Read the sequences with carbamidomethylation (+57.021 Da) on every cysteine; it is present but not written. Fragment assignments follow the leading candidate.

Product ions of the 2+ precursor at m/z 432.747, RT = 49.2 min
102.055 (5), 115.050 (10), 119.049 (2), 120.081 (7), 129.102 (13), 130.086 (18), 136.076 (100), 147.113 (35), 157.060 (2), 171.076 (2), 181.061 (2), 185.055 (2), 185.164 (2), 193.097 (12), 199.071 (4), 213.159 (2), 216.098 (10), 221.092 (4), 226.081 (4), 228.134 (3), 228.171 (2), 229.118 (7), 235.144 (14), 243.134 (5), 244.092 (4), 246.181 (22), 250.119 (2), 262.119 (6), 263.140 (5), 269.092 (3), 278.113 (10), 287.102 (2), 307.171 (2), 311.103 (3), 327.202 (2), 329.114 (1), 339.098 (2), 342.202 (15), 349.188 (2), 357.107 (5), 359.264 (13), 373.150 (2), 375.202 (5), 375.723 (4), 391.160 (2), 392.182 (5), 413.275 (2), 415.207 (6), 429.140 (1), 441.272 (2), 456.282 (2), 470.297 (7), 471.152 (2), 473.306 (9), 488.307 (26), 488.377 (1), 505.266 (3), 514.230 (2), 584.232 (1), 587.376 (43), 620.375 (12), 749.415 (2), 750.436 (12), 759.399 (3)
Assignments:
  147.11 y1 +K
  246.18 y2 +V
  359.26 y3 +L
  488.31 y4 +E
  587.38 y5 +V
  750.44 y6 +Y
  375.72 y6++
  115.05 b2 +GG
  278.11 b3 +Y
  129.10 y1-H2O
  130.09 y1-NH3
  228.17 y2-H2O
  470.30 y4-H2O
  250.12 a3
  185.16 internal LV-CO
  193.10 internal GY-CO
  213.16 internal LV
  221.09 internal GY
  229.12 internal VE
  235.14 internal YV-CO
  243.13 internal EL
  263.14 internal YV
  342.20 internal VEL
  392.18 internal YVE
  441.27 internal VELV
  505.27 internal YVEL
  102.06 imm. E
  136.08 imm. Y
Ranked matches: {"GGYVELVK": "near certain, 99%"}
Chemical formula: C40H65N9O12; Calculated mass: 863.4753 Da; Bonds covered: 6 of 7; Observed mass: 863.479 Da

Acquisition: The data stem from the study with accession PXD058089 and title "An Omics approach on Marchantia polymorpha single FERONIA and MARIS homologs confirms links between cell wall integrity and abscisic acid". The sample under study is from Marchantia polymorpha. Sample conditions: run type: fraction series; material: thallus with rhizoids; pooled conditions: Tak-1, Tak-2, Mpfer-1, Mpmri-1; extract: strong cation exchange fractionation; fraction: SCX fraction 6. The digest was prepared with trypsin. The instrument in this experiment was Q Exactive Plus; ions were fragmented by HCD.